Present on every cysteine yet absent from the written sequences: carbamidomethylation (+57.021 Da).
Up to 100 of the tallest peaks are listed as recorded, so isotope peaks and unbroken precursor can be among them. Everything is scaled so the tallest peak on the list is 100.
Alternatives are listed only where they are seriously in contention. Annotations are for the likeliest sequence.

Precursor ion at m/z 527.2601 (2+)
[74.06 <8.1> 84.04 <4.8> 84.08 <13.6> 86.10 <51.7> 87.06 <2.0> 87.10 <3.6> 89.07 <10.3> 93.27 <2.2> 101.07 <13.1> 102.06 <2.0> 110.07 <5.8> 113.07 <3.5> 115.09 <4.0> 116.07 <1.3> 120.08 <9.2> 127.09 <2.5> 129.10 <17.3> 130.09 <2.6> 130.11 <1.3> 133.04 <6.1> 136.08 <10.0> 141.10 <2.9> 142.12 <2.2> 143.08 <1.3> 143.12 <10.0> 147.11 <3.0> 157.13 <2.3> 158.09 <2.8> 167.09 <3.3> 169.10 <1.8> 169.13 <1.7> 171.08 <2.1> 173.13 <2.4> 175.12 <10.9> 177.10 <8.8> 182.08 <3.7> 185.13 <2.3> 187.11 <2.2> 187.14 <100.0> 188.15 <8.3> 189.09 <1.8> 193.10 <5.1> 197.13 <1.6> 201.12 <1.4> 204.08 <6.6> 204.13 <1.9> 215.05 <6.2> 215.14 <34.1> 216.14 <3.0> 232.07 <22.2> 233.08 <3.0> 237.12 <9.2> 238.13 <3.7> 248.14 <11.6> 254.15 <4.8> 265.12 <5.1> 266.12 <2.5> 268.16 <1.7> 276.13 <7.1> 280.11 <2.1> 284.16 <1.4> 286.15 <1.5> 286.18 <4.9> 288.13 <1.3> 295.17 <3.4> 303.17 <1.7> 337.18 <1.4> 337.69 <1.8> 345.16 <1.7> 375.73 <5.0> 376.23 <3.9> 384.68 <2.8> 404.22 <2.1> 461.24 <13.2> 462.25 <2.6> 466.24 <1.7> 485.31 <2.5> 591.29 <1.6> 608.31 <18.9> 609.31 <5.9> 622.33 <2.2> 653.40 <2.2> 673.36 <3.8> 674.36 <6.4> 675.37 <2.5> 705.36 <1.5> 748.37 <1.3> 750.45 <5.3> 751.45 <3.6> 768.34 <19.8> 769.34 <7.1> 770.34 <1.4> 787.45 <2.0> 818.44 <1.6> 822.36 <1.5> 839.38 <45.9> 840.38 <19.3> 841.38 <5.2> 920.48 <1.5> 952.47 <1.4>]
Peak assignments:
mz,ion
74.06,a1+
84.04,imm(Q-NH3)
86.10,imm(L/I)
87.10,imm(L/I) 13C
101.07,imm(Q)
120.08,imm(F)
133.04,imm(C(cam))
157.13,internal-LA-CO
158.09,y1-NH3+
175.12,y1+
185.13,internal-LA
187.14,a2+
188.15,a2+ 13C
197.13,b2-H2O+
204.08,internal-AC-CO
215.14,b2+
216.14,b2+ 13C
232.07,internal-AC
233.08,internal-AC 13C
268.16,b3-H2O+
286.15,y2-NH3+
286.18,b3+
303.17,y2+
345.16,internal-LAC
384.68,y6++
404.22,y3+
461.24,y4+
462.25,y4+ 13C
591.29,y5-NH3+
608.31,y5+
609.31,y5+ 13C
768.34,y6+
769.34,y6+ 13C
770.34,y6+ 13C2
822.36,y7-NH3+
839.38,y7+
840.38,y7+ 13C
841.38,y7+ 13C2
952.47,y8+
Candidate peptides:
1) TLACFGTQR: 0.99
Modifications: only the fixed ones
Monoisotopic mass: 1052.5073 Da
Mass error: -1.6 ppm
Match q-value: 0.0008
Stretches of unproven order: none

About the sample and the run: Digest: trypsin. MS/MS fragmentation: HCD.